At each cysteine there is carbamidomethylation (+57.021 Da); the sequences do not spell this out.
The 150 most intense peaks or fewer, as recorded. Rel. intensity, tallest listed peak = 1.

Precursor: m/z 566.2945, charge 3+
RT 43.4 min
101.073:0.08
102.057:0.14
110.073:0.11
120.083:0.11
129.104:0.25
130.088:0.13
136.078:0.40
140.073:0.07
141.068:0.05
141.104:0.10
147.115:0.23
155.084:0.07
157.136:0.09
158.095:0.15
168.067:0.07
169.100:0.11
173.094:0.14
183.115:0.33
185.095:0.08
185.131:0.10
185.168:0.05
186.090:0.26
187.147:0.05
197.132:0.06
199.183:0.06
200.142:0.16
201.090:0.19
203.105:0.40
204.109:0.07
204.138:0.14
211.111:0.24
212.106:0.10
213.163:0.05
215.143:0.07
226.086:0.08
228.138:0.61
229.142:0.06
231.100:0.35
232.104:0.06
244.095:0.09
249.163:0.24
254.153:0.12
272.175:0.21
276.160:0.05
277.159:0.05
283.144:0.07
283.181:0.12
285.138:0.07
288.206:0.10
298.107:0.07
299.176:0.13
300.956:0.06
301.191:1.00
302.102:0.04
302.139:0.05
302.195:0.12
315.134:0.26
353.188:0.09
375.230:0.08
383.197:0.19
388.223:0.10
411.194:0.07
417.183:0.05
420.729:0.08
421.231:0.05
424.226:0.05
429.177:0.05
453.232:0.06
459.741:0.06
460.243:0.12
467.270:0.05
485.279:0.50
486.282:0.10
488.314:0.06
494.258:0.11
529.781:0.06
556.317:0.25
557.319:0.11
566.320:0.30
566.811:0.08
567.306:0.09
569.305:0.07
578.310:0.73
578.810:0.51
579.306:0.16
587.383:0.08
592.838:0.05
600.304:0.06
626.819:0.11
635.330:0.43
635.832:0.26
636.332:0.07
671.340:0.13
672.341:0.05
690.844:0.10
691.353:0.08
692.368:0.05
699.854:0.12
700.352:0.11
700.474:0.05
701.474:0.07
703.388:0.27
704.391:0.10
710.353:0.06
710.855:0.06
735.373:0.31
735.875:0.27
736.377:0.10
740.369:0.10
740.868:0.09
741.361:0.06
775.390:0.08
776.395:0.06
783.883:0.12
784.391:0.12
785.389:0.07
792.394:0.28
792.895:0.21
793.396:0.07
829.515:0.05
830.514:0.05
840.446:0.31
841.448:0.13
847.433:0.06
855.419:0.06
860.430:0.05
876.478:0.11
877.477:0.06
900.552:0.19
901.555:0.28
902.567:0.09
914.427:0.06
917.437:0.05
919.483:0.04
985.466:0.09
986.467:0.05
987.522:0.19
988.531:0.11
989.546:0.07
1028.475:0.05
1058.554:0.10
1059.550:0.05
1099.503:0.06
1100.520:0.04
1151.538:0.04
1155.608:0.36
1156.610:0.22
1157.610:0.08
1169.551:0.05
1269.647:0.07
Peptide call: INAENPAFHFAPSPGK
Confidence: 99%
Could also be: nothing close
Modified residues: none
Precursor mass error: +14.6 ppm
Backbone bonds with an ion: 15 of 15
What each peak is:
147.115	y1
204.138	y2
301.191	y3
388.223	y4
485.279	y5
556.317	y6
703.388	y7
840.446	y8
420.729	y8++
987.522	y9
494.258	y9++
1058.554	y10
529.781	y10++
1155.608	y11
578.310	y11++
1269.647	y12
635.330	y12++
699.854	y13++
735.373	y14++
792.394	y15++
228.138	b2
299.176	b3
710.353	b7
129.104	y1-H2O
130.088	y1-NH3
283.181	y3-H2O
467.270	y5-H2O
569.305	y11-H2O++
626.819	y12-NH3++
690.844	y13-H2O++
783.883	y15-NH3++
211.111	b2-NH3
411.194	b4-NH3
200.142	a2
141.104	int PA-CO
155.084	int PG
158.095	int NA-CO
169.100	int PA
173.094	int AE-CO
185.095	int PS
186.090	int NA
201.090	int AE
212.106	int NP
226.086	int EN-H2O
244.095	int EN
283.144	int NPA
285.138	int FH
315.134	int NAE
353.188	int APSP
429.177	int NAEN
453.232	int PAFH
600.304	int PAFHF
671.340	int PAFHFA
102.057	Imm-E
110.073	Imm-H
120.083	Imm-F
229.142	b2 isotope
302.195	y3 isotope
421.231	y8++ isotope
486.282	y5 isotope
557.319	y6 isotope
578.810	y11++ isotope
579.306	y11++ 2nd isotope
635.832	y12++ isotope
636.332	y12++ 2nd isotope
672.341	int PAFHFA isotope
700.352	y13++ isotope
704.391	y7 isotope
735.875	y14++ isotope
736.377	y14++ 2nd isotope
784.391	y15-NH3++ isotope
792.895	y15++ isotope
793.396	y15++ 2nd isotope
841.448	y8 isotope
988.531	y9 isotope
1059.550	y10 isotope
1156.610	y11 isotope
1157.610	y11 2nd isotope
Another precursor seems to contribute: TEAEIVIVEK/2 at m/z 565.82, with b2 231.100, y2 276.160, b3 302.139, y3 375.230, y4 488.314, y5 587.383, y6 700.474, y7 829.515, y8 900.552

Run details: Sample conditions: material: bacterial cells; medium: meat simulation medium; time: exponential growth phase. Digest: trypsin. The instrument was Q Exactive HF-X, and the fragmentation method was HCD.